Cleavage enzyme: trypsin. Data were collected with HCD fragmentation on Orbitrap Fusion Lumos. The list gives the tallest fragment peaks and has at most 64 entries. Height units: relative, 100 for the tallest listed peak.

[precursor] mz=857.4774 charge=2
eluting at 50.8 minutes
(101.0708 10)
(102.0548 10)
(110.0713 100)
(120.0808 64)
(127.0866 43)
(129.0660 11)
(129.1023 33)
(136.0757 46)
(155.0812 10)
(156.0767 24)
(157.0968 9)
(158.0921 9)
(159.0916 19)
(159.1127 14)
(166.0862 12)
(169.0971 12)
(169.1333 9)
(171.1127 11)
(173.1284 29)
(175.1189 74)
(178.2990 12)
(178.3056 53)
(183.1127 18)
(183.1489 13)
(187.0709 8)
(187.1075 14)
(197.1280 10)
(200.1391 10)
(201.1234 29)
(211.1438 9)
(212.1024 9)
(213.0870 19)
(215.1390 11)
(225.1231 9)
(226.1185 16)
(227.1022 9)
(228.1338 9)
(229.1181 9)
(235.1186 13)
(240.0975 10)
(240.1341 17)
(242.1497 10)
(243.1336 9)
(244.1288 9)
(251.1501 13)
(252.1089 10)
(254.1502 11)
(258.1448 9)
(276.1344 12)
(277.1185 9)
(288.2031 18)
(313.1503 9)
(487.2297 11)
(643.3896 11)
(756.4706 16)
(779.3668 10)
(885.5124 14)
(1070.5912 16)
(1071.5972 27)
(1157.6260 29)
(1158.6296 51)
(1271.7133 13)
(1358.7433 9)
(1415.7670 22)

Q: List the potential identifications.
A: LSVGSLSGQELQQVLR (98%)

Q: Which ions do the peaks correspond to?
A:
| m/z | ion |
|---|---|
| 175.1189 | y(1) |
| 288.2031 | y(2) |
| 643.3896 | y(5) |
| 756.4706 | y(6) |
| 885.5124 | y(7) |
| 1070.5912 | y(9) |
| 1157.6260 | y(10) |
| 201.1234 | b(2) |
| 158.0921 | y(1)-NH3 |
| 183.1127 | b(2)-H2O |
| 173.1284 | a(2) |
| 226.1185 | SVG-H2O internal |
| 240.1341 | GSL-H2O internal |
| 244.1288 | SVG internal |
| 258.1448 | GSL internal |
| 101.0708 | imm(Q) |
| 102.0548 | imm(E) |

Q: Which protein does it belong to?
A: HMG box domain-containing protein (O3P69_019712, A0AAW0SX15), residues 249 to 264.

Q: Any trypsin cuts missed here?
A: Zero missed sites.

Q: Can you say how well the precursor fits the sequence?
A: The error is -1.1 ppm, given a calculated m/z of 857.4783.

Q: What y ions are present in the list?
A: y1, y2, y5, y6, y7, y9 and y10.